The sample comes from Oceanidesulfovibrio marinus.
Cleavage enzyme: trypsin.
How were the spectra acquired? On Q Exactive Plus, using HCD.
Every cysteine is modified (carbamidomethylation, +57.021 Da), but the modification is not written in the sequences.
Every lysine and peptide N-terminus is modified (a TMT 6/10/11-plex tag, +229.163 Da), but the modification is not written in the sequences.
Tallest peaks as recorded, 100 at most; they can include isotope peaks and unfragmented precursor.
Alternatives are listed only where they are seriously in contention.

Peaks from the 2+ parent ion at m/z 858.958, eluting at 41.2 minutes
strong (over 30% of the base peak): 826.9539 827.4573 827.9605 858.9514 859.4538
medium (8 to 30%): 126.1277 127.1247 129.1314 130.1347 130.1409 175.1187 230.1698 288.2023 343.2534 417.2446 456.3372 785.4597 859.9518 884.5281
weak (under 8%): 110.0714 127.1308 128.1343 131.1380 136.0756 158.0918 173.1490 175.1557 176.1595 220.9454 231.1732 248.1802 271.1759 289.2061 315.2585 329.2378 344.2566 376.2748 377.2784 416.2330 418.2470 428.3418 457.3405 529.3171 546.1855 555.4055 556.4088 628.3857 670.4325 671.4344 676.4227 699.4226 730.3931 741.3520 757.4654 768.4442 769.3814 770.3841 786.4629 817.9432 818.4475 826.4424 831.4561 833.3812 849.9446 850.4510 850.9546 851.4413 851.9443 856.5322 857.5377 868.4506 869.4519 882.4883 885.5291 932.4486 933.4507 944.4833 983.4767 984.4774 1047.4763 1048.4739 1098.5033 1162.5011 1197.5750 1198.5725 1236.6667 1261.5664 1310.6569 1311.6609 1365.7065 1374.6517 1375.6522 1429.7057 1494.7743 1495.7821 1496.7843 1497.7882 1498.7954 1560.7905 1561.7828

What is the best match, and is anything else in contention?
LLVDDVPM[Oxidation]GDEIR (99%)

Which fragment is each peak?
126.1277 = tag reporter; 127.1247 = tag reporter; 127.1308 = tag reporter; 128.1343 = tag reporter; 129.1314 = tag reporter; 130.1347 = tag reporter; 130.1409 = tag reporter; 131.1380 = tag reporter; 158.0918 = y1-NH3; 175.1187 = y1; 230.1698 = whole tag; 231.1732 = whole tag isotope; 271.1759 = y2-NH3; 288.2023 = y2; 289.2061 = y2 isotope; 315.2585 = a1; 343.2534 = b1; 344.2566 = b1 isotope; 417.2446 = y3; 418.2470 = y3 isotope; 428.3418 = a2; 456.3372 = b2; 457.3405 = b2 isotope; 546.1855 = PM[Oxidation]GDE internal; 555.4055 = b3; 556.4088 = b3 isotope; 670.4325 = b4; 671.4344 = b4 isotope; 757.4654 = a5; 769.3814 = y7-CH4SO; 770.3841 = y7-CH4SO isotope; 785.4597 = b5; 786.4629 = b5 isotope; 826.9539 = p-CH4SO++; 827.4573 = p-CH4SO++ isotope; 827.9605 = p-CH4SO++ 2nd isotope; 833.3812 = y7; 849.9446 = p-H2O++; 850.4510 = p-H2O++ isotope; 850.9546 = p-H2O++ 2nd isotope; 856.5322 = a6; 857.5377 = a6 isotope; 858.9514 = p++; 859.4538 = p++ isotope; 859.9518 = p++ 2nd isotope; 868.4506 = y8-CH4SO; 869.4519 = y8-CH4SO isotope; 884.5281 = b6; 885.5291 = b6 isotope; 932.4486 = y8; 933.4507 = y8 isotope; 983.4767 = y9-CH4SO; 984.4774 = y9-CH4SO isotope; 1047.4763 = y9; 1048.4739 = y9 isotope; 1098.5033 = y10-CH4SO; 1162.5011 = y10; 1197.5750 = y11-CH4SO; 1198.5725 = y11-CH4SO isotope; 1236.6667 = b10-CH4SO; 1261.5664 = y11; 1310.6569 = y12-CH4SO; 1311.6609 = y12-CH4SO isotope; 1365.7065 = b11-CH4SO; 1374.6517 = y12; 1375.6522 = y12 isotope; 1429.7057 = b11

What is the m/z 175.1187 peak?
That's y1 at m/z 175.1187, in other words the last residue (R), charge 1+.

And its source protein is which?
Cytidylate kinase (cmk, A0ABX6NG19), residues 80 to 92.

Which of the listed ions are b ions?
b1, b2, b3, b4, b5, b6 and b11.